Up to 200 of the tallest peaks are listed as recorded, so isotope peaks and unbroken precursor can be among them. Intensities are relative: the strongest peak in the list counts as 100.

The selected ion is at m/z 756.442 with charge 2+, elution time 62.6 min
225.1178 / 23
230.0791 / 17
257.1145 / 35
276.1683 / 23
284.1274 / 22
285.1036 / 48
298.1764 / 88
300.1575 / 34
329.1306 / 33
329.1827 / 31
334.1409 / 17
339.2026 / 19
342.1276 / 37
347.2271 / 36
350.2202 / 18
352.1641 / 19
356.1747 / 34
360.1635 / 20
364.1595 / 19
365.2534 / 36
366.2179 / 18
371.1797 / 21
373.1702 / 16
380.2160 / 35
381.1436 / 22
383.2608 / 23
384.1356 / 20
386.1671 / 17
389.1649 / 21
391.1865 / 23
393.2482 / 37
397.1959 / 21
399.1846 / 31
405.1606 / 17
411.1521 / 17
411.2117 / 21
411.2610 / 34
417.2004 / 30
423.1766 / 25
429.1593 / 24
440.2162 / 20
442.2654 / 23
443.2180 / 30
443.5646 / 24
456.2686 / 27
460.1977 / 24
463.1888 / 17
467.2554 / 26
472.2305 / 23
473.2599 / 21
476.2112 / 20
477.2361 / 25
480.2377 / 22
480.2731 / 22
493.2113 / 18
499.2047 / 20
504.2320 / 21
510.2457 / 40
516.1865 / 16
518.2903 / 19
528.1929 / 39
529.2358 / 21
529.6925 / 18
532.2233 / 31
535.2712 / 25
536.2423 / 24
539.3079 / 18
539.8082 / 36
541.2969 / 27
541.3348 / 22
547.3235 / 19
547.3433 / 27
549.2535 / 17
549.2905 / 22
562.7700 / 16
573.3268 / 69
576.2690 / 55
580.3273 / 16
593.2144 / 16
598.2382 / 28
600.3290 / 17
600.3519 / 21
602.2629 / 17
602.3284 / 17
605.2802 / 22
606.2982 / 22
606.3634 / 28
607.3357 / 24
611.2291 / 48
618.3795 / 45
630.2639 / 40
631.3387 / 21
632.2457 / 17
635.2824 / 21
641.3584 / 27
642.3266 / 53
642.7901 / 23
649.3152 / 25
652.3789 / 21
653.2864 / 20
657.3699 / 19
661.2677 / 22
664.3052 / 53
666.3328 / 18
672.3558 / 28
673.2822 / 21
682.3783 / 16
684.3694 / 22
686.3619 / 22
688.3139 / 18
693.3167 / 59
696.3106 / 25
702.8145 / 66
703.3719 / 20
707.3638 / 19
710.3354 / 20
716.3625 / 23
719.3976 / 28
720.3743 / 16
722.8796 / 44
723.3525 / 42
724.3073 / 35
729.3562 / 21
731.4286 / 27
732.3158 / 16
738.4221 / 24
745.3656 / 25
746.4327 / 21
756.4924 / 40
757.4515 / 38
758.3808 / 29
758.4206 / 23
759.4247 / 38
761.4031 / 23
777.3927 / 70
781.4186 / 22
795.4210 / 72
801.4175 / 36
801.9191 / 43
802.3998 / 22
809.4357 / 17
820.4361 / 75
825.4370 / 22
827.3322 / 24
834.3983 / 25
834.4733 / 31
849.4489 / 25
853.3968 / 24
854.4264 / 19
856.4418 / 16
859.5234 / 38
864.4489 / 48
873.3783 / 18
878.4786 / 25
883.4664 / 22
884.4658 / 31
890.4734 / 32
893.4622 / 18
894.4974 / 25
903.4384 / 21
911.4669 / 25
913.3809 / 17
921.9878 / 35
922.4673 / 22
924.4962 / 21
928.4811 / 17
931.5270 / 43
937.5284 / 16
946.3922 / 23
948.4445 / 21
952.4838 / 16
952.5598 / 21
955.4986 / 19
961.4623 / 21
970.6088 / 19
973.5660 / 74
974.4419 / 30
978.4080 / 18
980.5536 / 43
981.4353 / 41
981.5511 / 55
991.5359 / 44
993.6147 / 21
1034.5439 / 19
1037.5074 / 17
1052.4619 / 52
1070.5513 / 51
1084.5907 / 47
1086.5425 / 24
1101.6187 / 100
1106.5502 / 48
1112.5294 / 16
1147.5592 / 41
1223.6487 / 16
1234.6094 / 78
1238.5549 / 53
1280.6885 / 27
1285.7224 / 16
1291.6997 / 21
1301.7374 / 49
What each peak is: 347.2271 y3, 547.3433 y5, 618.3795 y6, 859.5234 y8, 973.5660 y9, 1101.6187 y10, 1301.7374 y12, 298.1764 b3, 411.2610 b4, 781.4186 b7, 894.4974 b8, 1084.5907 y10-NH3, 393.2482 b4-H2O, 383.2608 a4
What it could be: {"(+26)-IASIQNQLASLSIK": "fairly confident, 90%"}
Modified residues: an acetaldehyde adduct on the N-terminus
Calculated monoisotopic mass: 1510.8719 Da
Matched intensity: 11%
Backbone bonds with an ion: 9 of 13
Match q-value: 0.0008
Neutral mass: 1510.869 Da

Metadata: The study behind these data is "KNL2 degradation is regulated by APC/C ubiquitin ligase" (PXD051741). Organism: Arabidopsis thaliana. The sample: extract: IgG bead affinity purification, in-gel tryptic digest. Protease: trypsin. Instrument: maXis.